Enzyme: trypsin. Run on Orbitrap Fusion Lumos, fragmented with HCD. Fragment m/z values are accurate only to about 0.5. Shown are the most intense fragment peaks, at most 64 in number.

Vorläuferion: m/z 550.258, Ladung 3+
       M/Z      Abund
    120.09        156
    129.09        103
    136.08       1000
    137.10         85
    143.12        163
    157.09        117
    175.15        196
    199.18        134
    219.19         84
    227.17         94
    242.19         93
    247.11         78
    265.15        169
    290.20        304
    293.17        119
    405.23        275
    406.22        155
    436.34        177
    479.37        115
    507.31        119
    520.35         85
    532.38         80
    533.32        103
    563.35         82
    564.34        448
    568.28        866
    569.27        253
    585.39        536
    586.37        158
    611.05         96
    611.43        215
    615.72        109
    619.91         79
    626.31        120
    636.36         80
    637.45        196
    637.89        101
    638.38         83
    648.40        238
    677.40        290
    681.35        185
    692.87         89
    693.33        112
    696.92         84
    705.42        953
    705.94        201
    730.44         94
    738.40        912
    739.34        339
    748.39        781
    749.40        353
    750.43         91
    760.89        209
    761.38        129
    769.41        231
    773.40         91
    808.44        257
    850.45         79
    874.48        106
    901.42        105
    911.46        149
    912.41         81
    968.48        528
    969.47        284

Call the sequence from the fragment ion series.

At charge 3+, a precursor m/z of 550.258 gives a neutral mass of 1647.752 Da.

y series read C-terminus first; origin at water plus a proton (19.018):
y1 175.15: +156.13 = R
y2 290.20: +115.05 = D
y3 405.23: +115.03 = D
y4 568.28: +163.05 = Y
y5 681.35: +113.07 = L/I
y6 738.40: +57.05 = G
y7 901.42: +163.02 = Y
Interval from the last y ion to the full peptide (MH+): 747.34 = residues left unassigned

b-ion ladder, read starting at the N-terminus, from a single proton (1.007):
b ion 585.39: +584.38 = residues left unassigned
b ion 748.39: +163.00 = Y
b ion 911.46: +163.07 = Y
b ion 968.48: +57.02 = G

Result: <584.38>YYGLYDDR, incomplete where a mass is shown. Any L could be I.

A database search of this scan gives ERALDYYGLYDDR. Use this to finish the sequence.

The gap of 584.38 is ERALD, calculated 584.292.
Peptide mass: 1647.753 Da (calculated).

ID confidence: 0.99
What each peak is: {"imm(Y)": 136.08, "y1": 175.15, "y2": 290.20, "b5²⁺": 293.17, "y3": 405.23, "b9-H2O²⁺": 532.38, "y4": 568.28, "y4 M+1": 569.27, "b5": 585.39, "b5 M+1": 586.37, "y5": 681.35, "b6-H2O": 730.44, "y6": 738.40, "y6 M+1": 739.34, "b6": 748.39, "b6 M+1": 749.40, "y7": 901.42, "b7": 911.46, "b7 M+1": 912.41, "b8": 968.48, "b8 M+1": 969.47}